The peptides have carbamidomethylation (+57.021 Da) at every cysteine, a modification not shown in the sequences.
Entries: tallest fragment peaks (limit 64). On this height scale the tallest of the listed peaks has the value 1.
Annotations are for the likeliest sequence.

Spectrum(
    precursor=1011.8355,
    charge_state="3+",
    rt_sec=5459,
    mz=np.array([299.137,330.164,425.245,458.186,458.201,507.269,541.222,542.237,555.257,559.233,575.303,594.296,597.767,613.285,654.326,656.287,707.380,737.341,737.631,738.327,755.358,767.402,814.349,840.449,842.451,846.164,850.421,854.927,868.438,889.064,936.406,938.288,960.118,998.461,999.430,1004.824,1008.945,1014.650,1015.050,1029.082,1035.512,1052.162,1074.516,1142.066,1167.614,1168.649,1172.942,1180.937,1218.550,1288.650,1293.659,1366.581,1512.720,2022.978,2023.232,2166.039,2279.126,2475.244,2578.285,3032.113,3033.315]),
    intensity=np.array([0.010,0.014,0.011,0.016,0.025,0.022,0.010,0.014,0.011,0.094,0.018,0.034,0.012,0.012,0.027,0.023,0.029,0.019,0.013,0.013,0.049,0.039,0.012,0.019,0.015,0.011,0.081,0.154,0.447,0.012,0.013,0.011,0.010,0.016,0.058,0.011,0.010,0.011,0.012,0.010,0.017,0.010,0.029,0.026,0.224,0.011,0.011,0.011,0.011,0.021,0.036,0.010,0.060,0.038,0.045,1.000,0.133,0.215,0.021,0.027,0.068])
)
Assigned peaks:
| m/z | ion |
|---|---|
| 330.164 | int(LDT) |
| 458.186 | b4 |
| 507.269 | y4 |
| 541.222 | b5-H2O |
| 542.237 | int(PVCGQ) |
| 555.257 | int(PSCIP) |
| 559.233 | b5 |
| 575.303 | y10-H2O^2 |
| 594.296 | y5 |
| 654.326 | int(PVIPSC) |
| 656.287 | b6 |
| 707.380 | y6 |
| 737.341 | b7-H2O |
| 738.327 | b7-NH3 |
| 755.358 | b7 |
| 840.449 | a8 |
| 850.421 | b8-H2O |
| 854.927 | y15^2 |
| 868.438 | b8 |
| 1074.516 | y19-H2O^2 |
| 1167.614 | y10 |
| 1288.650 | y23^2 |
| 1512.720 | y13 |
| 2166.039 | y19 |
| 2279.126 | y20 |
| 2475.244 | y22 |
Possible peptides:
1. DNLDTPVIPSCIPVCGQPTVYLSGFQR (confidence 0.90)
Molecular formula: C133H209N35O42S2
Calculated monoisotopic mass: 3032.4736 Da
Error: +3.7 ppm
Protein: Vitamin K-dependent protein C (LOC115176822, A0A673Z5V8)
Location: 647-673
Precursor neutral mass: 3032.485 Da

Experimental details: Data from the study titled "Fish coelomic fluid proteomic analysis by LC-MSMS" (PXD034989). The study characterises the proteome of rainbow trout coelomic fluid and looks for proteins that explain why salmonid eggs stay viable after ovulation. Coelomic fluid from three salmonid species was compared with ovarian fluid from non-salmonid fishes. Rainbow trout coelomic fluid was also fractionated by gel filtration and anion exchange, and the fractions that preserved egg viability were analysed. Peptides were generated by digestion with trypsin. Note that the instrument was timsTOF Pro.